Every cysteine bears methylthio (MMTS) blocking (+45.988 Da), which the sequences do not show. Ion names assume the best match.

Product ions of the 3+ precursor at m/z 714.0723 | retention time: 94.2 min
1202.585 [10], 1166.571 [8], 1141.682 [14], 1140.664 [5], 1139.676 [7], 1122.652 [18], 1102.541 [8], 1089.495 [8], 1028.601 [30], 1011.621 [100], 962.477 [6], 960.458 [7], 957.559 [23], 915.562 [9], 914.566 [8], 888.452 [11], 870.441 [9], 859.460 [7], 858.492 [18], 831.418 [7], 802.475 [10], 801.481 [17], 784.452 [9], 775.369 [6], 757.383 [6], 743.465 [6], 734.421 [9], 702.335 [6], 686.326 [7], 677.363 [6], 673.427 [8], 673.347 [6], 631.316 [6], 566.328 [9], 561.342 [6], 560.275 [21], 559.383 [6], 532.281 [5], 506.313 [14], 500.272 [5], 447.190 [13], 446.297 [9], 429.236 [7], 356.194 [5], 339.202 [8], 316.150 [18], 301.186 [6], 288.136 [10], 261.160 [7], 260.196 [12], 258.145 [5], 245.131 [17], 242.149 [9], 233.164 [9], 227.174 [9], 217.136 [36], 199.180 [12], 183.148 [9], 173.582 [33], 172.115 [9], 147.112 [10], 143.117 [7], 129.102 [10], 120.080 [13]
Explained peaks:
| m/z | ion |
|---|---|
| 147.112 | y1+ +K |
| 260.196 | y2+ +L |
| 446.297 | y4+ +SV |
| 559.383 | y5+ +L |
| 673.427 | y6+ +N |
| 801.481 | y7+ +Q |
| 914.566 | y8+ +L |
| 1011.621 | y9+ +P |
| 506.313 | y9++ |
| 1139.676 | y10+ +Q |
| 734.421 | y14++ |
| 245.131 | b2+ +MI |
| 447.190 | b4+ +SD |
| 560.275 | b5+ +L |
| 673.347 | b6+ +I |
| 831.418 | b8+ +AS |
| 888.452 | b9+ +G |
| 129.102 | y1-H2O+ |
| 784.452 | y7-NH3+ |
| 1122.652 | y10-NH3+ |
| 561.342 | y10-H2O++ |
| 870.441 | b9-H2O+ |
| 217.136 | a2+ |
| 532.281 | a5+ |
| 199.180 | internal-LI-CO |
| 227.174 | internal-LI |
| 242.149 | internal-IQ |
| 258.145 | internal-SGI |
| 316.150 | internal-ISD |
| 339.202 | internal-IQP |
| 356.194 | internal-LQN |
| 429.236 | internal-ISDL |
| 566.328 | internal-PLQNL |
| 915.562 | y8+ M+1 |
Ranking:
#1 MISDLIASGIQPLQNLSVLK: almost certain, 99%
Elemental formula: C95H166N24O29S
Precursor error: -1.1 ppm
Bond coverage: 15 of 19
Protein match: Maleylacetoacetate isomerase (Gstz1, Q9WVL0)
Organism: Mus musculus
Measured neutral mass: 2139.195 Da
Residues the ladder does not order: M1-I2, S3-D4, A7-S8, S17-V18

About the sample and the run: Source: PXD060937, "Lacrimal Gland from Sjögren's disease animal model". The sample was prepared from Mus musculus. Recorded for this sample: material: lacrimal gland; strain: BALB/c; health: healthy control; time: 38 weeks of age; extract: urea lysate, S-Trap tryptic digest. Digestion of the proteins employed trypsin. MS instrument: Orbitrap Fusion ETD | fragmentation: HCD.